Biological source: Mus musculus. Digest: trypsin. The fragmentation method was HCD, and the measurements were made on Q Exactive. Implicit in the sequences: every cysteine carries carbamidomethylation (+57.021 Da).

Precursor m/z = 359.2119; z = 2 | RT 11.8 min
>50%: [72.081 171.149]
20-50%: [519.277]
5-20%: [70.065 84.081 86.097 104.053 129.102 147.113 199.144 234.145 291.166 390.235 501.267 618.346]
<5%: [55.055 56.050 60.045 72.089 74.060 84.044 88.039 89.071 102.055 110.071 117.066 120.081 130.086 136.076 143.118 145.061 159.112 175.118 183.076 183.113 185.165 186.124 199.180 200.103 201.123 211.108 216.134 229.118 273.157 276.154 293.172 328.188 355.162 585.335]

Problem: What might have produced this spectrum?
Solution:
* VVEVGSK (secure, 99%)

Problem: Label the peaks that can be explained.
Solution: y1 +K at 147.113, y2 +S at 234.145, y3 +G at 291.166, y4 +V at 390.235, y5 +E at 519.277, y6 +V at 618.346, b2 +VV at 199.144, b3 +E at 328.188, y1-H2O at 129.102, y1-NH3 at 130.086, y2-H2O at 216.134, y3-H2O at 273.157, y5-H2O at 501.267, a2 at 171.149, int(GS-CO) at 117.066, int(GS) at 145.061, int(VE-CO) at 201.123, int(VE-H2O) at 211.108, int(VE) at 229.118, imm(S) at 60.045, imm(V) at 72.081, imm(E-H2O) at 84.044, imm(K-NH3) at 84.081, imm(E) at 102.055

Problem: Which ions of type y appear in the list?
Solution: y1, y2, y3, y4, y5 and y6.

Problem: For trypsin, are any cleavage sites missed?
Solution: Zero.

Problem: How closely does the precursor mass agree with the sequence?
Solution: Since the calculated m/z is 359.2107, the error works out to +3.3 ppm.

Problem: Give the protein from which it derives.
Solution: Pyruvate kinase PKM (Pkm, P52480), residues 167 to 173.